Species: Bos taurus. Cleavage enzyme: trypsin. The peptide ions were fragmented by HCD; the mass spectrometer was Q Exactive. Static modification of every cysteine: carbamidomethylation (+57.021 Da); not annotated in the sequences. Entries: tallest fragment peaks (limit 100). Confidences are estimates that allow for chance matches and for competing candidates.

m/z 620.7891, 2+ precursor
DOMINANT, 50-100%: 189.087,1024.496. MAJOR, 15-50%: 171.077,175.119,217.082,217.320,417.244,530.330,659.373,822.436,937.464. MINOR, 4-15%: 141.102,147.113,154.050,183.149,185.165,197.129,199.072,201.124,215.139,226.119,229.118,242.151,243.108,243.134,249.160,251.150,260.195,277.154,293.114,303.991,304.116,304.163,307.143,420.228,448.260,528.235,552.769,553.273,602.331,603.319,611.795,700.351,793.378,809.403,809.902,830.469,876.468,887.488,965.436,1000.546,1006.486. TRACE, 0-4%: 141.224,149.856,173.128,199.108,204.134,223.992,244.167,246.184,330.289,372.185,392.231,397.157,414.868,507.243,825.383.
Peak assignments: {"175.119": "y1", "304.163": "y2", "417.244": "y3", "530.330": "y4", "659.373": "y5", "822.436": "y6", "937.464": "y7", "1024.496": "y8", "217.082": "b2", "304.116": "b3", "1006.486": "y8-18", "199.072": "b2-18", "189.087": "a2", "215.139": "internal EI-28", "243.134": "internal EI", "293.114": "internal YE"}
Best match: SESDYEILER
Assignment confidence: very high
Runners-up: -
PTMs: none
Chemical formula: C52H81N13O22
Calculated monoisotopic mass: 1239.5619 Da
Bonds covered: 8 of 9
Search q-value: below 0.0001
From protein: Isoleucine--tRNA ligase, cytoplasmic (IARS1, A0AAA9TK25)
Position in protein: 285-294
Organism: Bos taurus
Precursor neutral mass: 1239.564 Da